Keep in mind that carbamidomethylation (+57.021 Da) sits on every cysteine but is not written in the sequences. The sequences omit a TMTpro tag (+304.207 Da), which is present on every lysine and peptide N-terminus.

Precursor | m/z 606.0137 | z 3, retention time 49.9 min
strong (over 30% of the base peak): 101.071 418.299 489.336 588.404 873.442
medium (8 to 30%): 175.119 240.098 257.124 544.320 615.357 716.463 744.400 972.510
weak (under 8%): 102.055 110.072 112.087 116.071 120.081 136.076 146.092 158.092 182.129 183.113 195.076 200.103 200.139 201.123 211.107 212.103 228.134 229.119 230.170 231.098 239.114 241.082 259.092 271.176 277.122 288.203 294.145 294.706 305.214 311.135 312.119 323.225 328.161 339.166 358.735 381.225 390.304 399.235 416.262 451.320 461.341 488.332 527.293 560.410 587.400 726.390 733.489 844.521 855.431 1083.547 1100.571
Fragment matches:
101.071,immonium Q
102.055,immonium E
112.087,immonium R-NH3
158.092,y1-NH3
175.119,y1
200.103,internal-AQ
200.139,internal-VQ-CO
201.123,internal-VE-CO
211.107,internal-VE-H2O
228.134,internal-VQ
229.119,internal-VE
231.098,internal-EE-CO
241.082,internal-EE-H2O
257.124,internal-QQ
259.092,internal-EE
271.176,y2-NH3
288.203,y2
305.214,intact tag
328.161,internal-AQQ
390.304,a1
399.235,y3-NH3
416.262,y3
418.299,b1
461.341,a2
489.336,b2
527.293,y4-NH3
544.320,y4
560.410,a3
588.404,b3
615.357,y5
716.463,b4
726.390,y6-H2O
744.400,y6
844.521,b5
855.431,y7-H2O
873.442,y7
972.510,y8
1083.547,y9-NH3
1100.571,y9
Peptide: LAVQQVEEAQQLR
ID confidence: 99%
Modified residues: only the fixed ones | Elemental formula: C72[13C]7H135N21[15N]2O25 | Theoretical neutral mass: 1815.0175 Da | Mass error: +1.0 ppm | Backbone bonds with an ion: 12 of 12 | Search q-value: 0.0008 | Source protein: Golgi integral membrane protein 4 (GOLIM4, O00461) | Order not fixed by the main ion series: none

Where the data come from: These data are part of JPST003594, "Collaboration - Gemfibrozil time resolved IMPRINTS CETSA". The sample under study is from Homo sapiens. Sample conditions: strain: PC3; fraction: 7. Digested with trypsin. Mass spectrometer: Q Exactive. Fragmentation method: HCD.